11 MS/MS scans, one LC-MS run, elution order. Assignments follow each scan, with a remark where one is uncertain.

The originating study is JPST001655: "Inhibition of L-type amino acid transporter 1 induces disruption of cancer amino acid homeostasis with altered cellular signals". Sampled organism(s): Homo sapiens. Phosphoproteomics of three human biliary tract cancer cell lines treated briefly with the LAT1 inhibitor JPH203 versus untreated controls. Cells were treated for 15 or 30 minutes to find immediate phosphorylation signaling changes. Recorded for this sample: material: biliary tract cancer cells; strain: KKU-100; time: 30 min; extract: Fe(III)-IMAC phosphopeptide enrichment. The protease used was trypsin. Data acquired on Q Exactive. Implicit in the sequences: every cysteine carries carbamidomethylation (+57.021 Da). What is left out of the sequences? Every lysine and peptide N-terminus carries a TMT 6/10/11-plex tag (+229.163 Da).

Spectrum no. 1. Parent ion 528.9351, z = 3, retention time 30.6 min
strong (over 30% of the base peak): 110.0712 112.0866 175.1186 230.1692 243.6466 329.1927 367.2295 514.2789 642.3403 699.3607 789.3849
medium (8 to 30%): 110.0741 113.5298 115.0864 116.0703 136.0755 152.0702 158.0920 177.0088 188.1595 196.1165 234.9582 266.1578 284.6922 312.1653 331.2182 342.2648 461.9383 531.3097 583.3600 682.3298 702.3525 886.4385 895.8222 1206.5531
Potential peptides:
1. TGS[Dehydrated]GQGPSSTGQPGR [fair, 80%]
2. none of these [speculative, 20%]
Fragment ions: 112.0866 = Imm-R-NH3 | 158.0920 = y(1)-NH3 | 175.1186 = y(1) | 230.1692 = cleaved tag | 312.1653 = y(3)-NH3 | 329.1927 = y(3) | 331.2182 = b(1) | 514.2789 = b(4) | 642.3403 = b(5) | 682.3298 = b(6)-NH3 | 699.3607 = b(6) | 702.3525 = y(7) | 789.3849 = y(8) | 886.4385 = y(9)

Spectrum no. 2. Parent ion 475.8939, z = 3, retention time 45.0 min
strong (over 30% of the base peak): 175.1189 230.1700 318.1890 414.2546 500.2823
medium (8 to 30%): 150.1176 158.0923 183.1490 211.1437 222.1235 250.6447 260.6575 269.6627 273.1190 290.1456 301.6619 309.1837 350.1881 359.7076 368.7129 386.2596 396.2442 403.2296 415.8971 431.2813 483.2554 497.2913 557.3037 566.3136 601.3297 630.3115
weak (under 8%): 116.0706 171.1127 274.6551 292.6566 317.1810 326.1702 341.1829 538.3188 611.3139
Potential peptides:
1. PSM[Oxidation]S[Phospho]PTPLDR [fair, 80%]
2. PS[Phospho]M[Oxidation]SPTPLDR [speculative, 15%]
The doubt is over which residue is modified.
From protein: Serine/arginine repetitive matrix protein 2 (SRRM2, Q9UQ35)
Fragment ions (top candidate): 158.0923 = y(1)-NH3 | 175.1189 = y(1) | 183.1490 = int. PL-CO | 211.1437 = int. PL | 230.1700 = cleaved tag | 250.6447 = y(4)++ | 273.1190 = y(2)-NH3 | 290.1456 = y(2) | 292.6566 = y(5)-NH3++ | 326.1702 = int. PLD | 341.1829 = y(6)-NH3++ | 386.2596 = a(2) | 396.2442 = b(2)-H2O | 403.2296 = y(3) | 414.2546 = b(2) | 483.2554 = y(4)-NH3 | 497.2913 = b(3)-CH4SO | 500.2823 = y(4) | 601.3297 = y(5) | 630.3115 = b(4)-H3PO4

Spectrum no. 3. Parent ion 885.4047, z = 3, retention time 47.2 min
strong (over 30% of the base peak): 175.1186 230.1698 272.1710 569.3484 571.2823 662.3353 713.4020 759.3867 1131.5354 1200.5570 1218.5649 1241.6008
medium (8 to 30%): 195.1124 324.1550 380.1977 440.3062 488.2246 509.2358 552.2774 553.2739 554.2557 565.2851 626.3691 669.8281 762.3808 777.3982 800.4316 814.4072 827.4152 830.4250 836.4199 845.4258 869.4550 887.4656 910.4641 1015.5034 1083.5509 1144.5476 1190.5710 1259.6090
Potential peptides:
1. PLEGSSSEDSPPEGQAPPSHS[Phospho]PR [good, 85%]
2. PLEGSSSEDSPPEGQAPPS[Phospho]HSPR [speculative, 15%]
The doubt is over which residue is modified.
Bonds covered: 10 of 22 | From protein: General transcription factor 3C polypeptide 1 (GTF3C1, Q12789)
Fragment ions (top candidate): 175.1186 = y(1) | 195.1124 = int. PP | 230.1698 = cleaved tag | 272.1710 = y(2) | 324.1550 = int. PPE | 380.1977 = y(7)-H3PO4++ | 440.3062 = b(2) | 509.2358 = int. PPEGQ | 565.2851 = y(5)-H3PO4 | 569.3484 = b(3) | 626.3691 = b(4) | 662.3353 = y(6)-H3PO4 | 669.8281 = y(13)-H3PO4++ | 713.4020 = b(5) | 759.3867 = y(7)-H3PO4 | 800.4316 = b(6) | 830.4250 = y(8)-H3PO4 | 869.4550 = b(7)-H2O | 887.4656 = b(7) | 1015.5034 = y(10)-H3PO4 | 1131.5354 = b(9) | 1144.5476 = y(11)-H3PO4 | 1190.5710 = a(10) | 1200.5570 = b(10)-H2O | 1218.5649 = b(10) | 1241.6008 = y(12)-H3PO4

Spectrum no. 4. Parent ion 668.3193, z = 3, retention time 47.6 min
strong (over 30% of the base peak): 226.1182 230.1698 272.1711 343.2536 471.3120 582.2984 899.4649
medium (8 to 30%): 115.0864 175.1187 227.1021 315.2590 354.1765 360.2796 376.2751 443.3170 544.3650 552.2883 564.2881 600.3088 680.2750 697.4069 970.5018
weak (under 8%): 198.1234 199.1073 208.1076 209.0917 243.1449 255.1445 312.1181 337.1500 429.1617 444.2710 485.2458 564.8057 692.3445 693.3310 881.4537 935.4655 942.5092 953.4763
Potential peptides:
1. LQPESDAPQQPGSS[Phospho]PR [good, 90%]
2. LQPESDAPQQPGS[Phospho]SPR [speculative, 10%]
The doubt is over which residue is modified.
Bonds covered: 8 of 15 | From protein: Nuclear receptor corepressor 2 (NCOR2, Q9Y618)
Fragment ions (top candidate): 175.1187 = y(1) | 198.1234 = int. QP-CO | 199.1073 = int. PE-CO | 209.0917 = int. PE-H2O | 226.1182 = int. QP | 227.1021 = int. PE | 230.1698 = cleaved tag | 255.1445 = y(2)-NH3 | 272.1711 = y(2) | 315.2590 = a(1) | 343.2536 = b(1) | 354.1765 = int. PQQ | 429.1617 = int. PESD | 443.3170 = a(2) | 471.3120 = b(2) | 485.2458 = y(5)-H3PO4 | 582.2984 = y(6)-H3PO4 | 680.2750 = y(6) | 697.4069 = b(4) | 881.4537 = b(6)-H2O | 899.4649 = b(6) | 935.4655 = y(9)-H3PO4 | 942.5092 = a(7) | 953.4763 = b(7)-NH3 | 970.5018 = b(7)

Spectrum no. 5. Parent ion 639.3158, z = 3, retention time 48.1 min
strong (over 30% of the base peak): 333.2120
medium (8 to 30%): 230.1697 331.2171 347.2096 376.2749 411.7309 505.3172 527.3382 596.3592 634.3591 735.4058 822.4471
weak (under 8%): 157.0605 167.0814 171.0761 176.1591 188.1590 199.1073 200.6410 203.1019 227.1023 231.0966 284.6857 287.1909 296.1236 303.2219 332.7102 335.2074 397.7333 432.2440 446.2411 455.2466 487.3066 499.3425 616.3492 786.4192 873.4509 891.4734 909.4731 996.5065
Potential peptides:
1. TPVS[Phospho]PESSSTEEK [firm, 98%]
Bonds covered: 9 of 12 | From protein: Sequestosome-1 (SQSTM1, Q13501)
Fragment ions: 199.1073 = int. PE-CO | 203.1019 = int. TE-CO | 227.1023 = int. PE | 230.1697 = cleaved tag | 231.0966 = int. TE | 303.2219 = a(1) | 331.2171 = b(1) | 376.2749 = y(1) | 446.2411 = y(6)-H2O++ | 487.3066 = y(2)-H2O | 499.3425 = a(3) | 505.3172 = y(2) | 527.3382 = b(3) | 596.3592 = b(4)-H3PO4 | 616.3492 = y(3)-H2O | 634.3591 = y(3) | 735.4058 = y(4) | 822.4471 = y(5) | 891.4734 = y(6)-H2O | 909.4731 = y(6) | 996.5065 = y(7)

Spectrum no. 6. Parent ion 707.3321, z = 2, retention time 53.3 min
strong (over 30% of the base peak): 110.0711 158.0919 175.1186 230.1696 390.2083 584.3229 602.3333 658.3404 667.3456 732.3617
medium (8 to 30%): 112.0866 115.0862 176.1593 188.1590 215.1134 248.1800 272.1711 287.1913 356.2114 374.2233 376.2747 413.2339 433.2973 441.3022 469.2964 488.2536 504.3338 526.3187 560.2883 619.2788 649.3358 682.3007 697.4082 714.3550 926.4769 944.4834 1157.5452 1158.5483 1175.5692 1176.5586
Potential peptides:
1. GS[Phospho]LDLGGDSAGR [good, 85%]
2. none of these [speculative, 15%]
Bonds covered: 5 of 11 | From protein: Heterogeneous nuclear ribonucleoprotein U (HNRNPU, Q00839)
Fragment ions: 112.0866 = Imm-R-NH3 | 158.0919 = y(1)-NH3 | 175.1186 = y(1) | 215.1134 = y(2)-NH3 | 230.1696 = cleaved tag | 287.1913 = b(1) | 356.2114 = b(2)-H3PO4 | 390.2083 = y(4) | 469.2964 = b(3)-H3PO4 | 584.3229 = b(4)-H3PO4 | 619.2788 = y(7) | 658.3404 = p-H3PO4++ | 682.3007 = b(4) | 697.4082 = b(5)-H3PO4 | 714.3550 = y(8)-H2O | 732.3617 = y(8) | 926.4769 = b(8)-H3PO4

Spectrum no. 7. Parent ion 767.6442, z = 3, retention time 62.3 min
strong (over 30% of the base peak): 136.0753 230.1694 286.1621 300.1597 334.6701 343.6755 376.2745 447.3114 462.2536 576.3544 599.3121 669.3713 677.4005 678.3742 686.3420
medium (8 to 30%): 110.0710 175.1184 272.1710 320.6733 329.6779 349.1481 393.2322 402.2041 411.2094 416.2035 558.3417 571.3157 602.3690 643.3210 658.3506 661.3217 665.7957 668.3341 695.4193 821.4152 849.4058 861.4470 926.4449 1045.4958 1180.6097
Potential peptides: unidentified

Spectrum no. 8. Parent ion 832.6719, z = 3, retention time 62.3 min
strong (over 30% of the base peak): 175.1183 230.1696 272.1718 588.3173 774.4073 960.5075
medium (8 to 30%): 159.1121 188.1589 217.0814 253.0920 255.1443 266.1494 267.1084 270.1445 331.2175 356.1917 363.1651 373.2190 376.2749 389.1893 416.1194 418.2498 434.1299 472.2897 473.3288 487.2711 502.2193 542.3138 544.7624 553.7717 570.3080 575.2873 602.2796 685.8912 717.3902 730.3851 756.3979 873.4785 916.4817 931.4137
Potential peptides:
1. TSS[Phospho]TCS[Phospho]NES[Phospho]LSVGGTSVTPR [fair, 65%]
2. TSST[Phospho]CS[Phospho]NES[Phospho]LSVGGTSVTPR [speculative, 20%]
3. none of these [speculative, 15%]
The doubt is over which residue is modified.
From protein: TBC1 domain family member 4 (TBC1D4, O60343)
Fragment ions (top candidate): 175.1183 = y(1) | 230.1696 = cleaved tag | 255.1443 = y(2)-NH3 | 272.1718 = y(2) | 331.2175 = b(1) | 356.1917 = y(3)-NH3 | 373.2190 = y(3) | 418.2498 = b(2) | 472.2897 = y(4) | 487.2711 = b(3)-H3PO4 | 588.3173 = b(4)-H3PO4 | 717.3902 = y(7) | 756.3979 = y(8)-H2O | 774.4073 = y(8) | 873.4785 = y(9) | 960.5075 = y(10)

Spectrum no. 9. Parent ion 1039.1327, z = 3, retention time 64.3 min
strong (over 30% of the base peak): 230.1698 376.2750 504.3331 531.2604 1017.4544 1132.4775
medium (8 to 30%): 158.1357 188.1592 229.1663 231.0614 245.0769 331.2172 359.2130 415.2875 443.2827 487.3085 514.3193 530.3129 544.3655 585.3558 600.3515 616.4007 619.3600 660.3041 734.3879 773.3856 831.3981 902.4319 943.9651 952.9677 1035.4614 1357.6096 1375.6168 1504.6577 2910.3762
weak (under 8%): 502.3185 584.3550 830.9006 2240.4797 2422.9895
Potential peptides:
1. EGDELEDN[Deamidated]GKNFY[Phospho]ESDDDQK [fair, 70%]
2. EGDELEDNGKNFYES[Phospho]DDDQK as its M+1 isotope [speculative, 10%]
3. EGDELEDNGKN[Deamidated]FY[Phospho]ESDDDQK [speculative, 5%]
From protein: AP-3 complex subunit beta-1 (AP3B1, O00203)
Fragment ions (top candidate): 230.1698 = cleaved tag | 231.0614 = int. DN[Deamidated] | 245.0769 = int. DE | 331.2172 = a(1) | 359.2130 = b(1) | 376.2750 = y(1) | 415.2875 = int. GK | 487.3085 = y(2)-NH3 | 504.3331 = y(2) | 530.3129 = int. N[Deamidated]GK | 531.2604 = b(3) | 619.3600 = y(3) | 660.3041 = b(4) | 734.3879 = y(4) | 773.3856 = b(5) | 830.9006 = b(11)++ | 831.3981 = y(5)-H2O | 902.4319 = b(6) | 1017.4544 = b(7) | 1132.4775 = b(8)

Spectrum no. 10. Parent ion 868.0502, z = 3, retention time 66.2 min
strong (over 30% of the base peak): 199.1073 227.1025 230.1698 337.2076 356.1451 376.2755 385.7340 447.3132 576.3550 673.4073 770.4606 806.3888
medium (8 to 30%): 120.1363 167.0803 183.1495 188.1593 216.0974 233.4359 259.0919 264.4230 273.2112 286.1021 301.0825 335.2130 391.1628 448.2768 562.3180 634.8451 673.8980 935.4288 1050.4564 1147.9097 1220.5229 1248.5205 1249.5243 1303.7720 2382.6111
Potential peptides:
1. AFNEDEDS[Phospho]EPEEMPPEAK [firm, 99%]
Bonds covered: 10 of 17 | From protein: PEST proteolytic signal-containing nuclear protein (PCNP, Q8WW12)
Fragment ions: 199.1073 = int. EP-CO | 227.1025 = int. EP | 230.1698 = cleaved tag | 259.0919 = int. EE | 273.2112 = a(1) | 337.2076 = y(4)++ | 356.1451 = int. EPE | 376.2755 = y(1) | 385.7340 = y(5)++ | 391.1628 = int. FNE | 447.3132 = y(2) | 448.2768 = b(2) | 562.3180 = b(3) | 576.3550 = y(3) | 673.4073 = y(4) | 770.4606 = y(5) | 806.3888 = b(5) | 935.4288 = b(6) | 1050.4564 = b(7) | 1248.5205 = b(9)-H3PO4 | 1249.5243 = b(9)-H3PO4 isotope

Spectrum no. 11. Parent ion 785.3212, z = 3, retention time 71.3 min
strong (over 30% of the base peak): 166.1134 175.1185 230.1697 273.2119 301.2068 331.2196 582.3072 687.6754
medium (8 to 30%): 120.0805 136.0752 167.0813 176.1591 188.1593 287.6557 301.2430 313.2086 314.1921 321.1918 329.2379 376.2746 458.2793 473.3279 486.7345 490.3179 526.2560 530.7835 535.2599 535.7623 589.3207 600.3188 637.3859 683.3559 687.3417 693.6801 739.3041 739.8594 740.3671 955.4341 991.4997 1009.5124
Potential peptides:
1. APSDT[Phospho]GS[Phospho]LS[Phospho]PPWDQDRR [good, 85%]
2. APS[Phospho]DTGS[Phospho]LS[Phospho]PPWDQDRR [speculative, 10%]
The doubt is over which residue is modified.
Bonds covered: 7 of 16 | From protein: Melanoma inhibitory activity protein 2 (MIA2, Q96PC5)
Fragment ions (top candidate): 166.1134 = y(2)++ | 175.1185 = y(1) | 230.1697 = cleaved tag | 273.2119 = a(1) | 287.6557 = y(4)++ | 301.2068 = b(1) | 313.2086 = y(2)-H2O | 314.1921 = y(2)-NH3 | 331.2196 = y(2) | 486.7345 = y(7)++ | 526.2560 = y(8)-H2O++ | 535.2599 = y(8)++ | 582.3072 = b(4)-H2O | 600.3188 = b(4) | 683.3559 = b(5)-H3PO4 | 739.3041 = int. PPWDQD | 955.4341 = y(7)-NH3